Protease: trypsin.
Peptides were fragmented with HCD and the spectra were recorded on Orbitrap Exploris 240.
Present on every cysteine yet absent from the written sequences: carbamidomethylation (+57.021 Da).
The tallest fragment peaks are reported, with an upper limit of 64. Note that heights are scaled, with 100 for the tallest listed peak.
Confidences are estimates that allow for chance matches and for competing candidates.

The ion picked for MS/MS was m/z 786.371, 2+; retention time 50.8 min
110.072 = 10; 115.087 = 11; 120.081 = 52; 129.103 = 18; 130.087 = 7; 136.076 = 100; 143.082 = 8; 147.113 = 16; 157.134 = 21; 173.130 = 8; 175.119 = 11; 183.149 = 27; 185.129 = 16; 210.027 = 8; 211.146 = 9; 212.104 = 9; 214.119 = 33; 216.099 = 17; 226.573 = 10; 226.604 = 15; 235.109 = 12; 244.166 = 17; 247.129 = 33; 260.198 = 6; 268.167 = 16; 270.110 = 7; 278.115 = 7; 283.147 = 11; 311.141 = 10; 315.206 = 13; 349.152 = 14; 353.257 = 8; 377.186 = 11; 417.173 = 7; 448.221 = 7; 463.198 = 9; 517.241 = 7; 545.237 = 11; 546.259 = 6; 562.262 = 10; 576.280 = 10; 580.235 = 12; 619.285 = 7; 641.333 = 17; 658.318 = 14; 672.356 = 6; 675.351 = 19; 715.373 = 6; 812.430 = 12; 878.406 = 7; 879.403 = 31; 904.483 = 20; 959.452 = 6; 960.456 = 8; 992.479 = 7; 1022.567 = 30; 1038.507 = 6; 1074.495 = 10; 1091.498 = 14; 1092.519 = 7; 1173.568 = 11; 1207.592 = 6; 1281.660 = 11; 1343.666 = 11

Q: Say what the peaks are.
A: 136.076 [Y immonium] | 214.119 [b2] | 247.129 [y2] | 349.152 [internal-NYA] | 377.186 [b3] | 417.173 [internal-STNN] | 448.221 [b4] | 463.198 [internal-NYAN] | 545.237 [b5-NH3] | 562.262 [b5] | 658.318 [b6-NH3] | 675.351 [b6] | 959.452 [b9-H2O] | 960.456 [b9-NH3] | 992.479 [y9-H2O] | 1074.495 [b10-NH3] | 1091.498 [b10]

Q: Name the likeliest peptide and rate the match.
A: VNYANISTNNYALD
Estimated confidence: confident